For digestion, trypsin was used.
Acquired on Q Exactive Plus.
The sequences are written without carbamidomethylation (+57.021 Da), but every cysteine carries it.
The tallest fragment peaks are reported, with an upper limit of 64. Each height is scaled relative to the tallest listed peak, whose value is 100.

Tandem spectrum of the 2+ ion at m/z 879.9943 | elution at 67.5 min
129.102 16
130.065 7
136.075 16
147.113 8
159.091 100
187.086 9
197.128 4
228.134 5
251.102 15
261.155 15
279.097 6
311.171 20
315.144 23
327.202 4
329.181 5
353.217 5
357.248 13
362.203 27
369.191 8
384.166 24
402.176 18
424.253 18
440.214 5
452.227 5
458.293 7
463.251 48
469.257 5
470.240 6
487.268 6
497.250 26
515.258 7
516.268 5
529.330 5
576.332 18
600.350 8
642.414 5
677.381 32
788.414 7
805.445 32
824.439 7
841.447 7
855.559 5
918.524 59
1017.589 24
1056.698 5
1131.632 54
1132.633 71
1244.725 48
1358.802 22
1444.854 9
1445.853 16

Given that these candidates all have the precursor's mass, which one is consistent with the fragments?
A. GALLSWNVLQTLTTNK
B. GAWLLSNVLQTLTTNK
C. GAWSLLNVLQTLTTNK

It is C, GAWSLLNVLQTLTTNK.

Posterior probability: 99%
Peak identities:
| m/z | ion |
|---|---|
| 129.102 | y1-H2O+ |
| 147.113 | y1+ |
| 159.091 | immonium W |
| 228.134 | internal LN |
| 261.155 | y2+ |
| 315.144 | b3+ |
| 327.202 | internal LNV |
| 362.203 | y3+ |
| 384.166 | b4-H2O+ |
| 402.176 | b4+ |
| 463.251 | y4+ |
| 487.268 | a5+ |
| 497.250 | b5-H2O+ |
| 515.258 | b5+ |
| 576.332 | y5+ |
| 677.381 | y6+ |
| 788.414 | y7-NH3+ |
| 805.445 | y7+ |
| 841.447 | b8+ |
| 918.524 | y8+ |
| 1017.589 | y9+ |
| 1131.632 | y10+ |
| 1132.633 | y10+ M+1 |
| 1244.725 | y11+ |
Another precursor seems to contribute: DYYENNDNPINDISILVLATPIK [z=3] - b2+ 279.097, y3+ 357.248, y4+ 458.293, y5+ 529.330, y6+ 642.414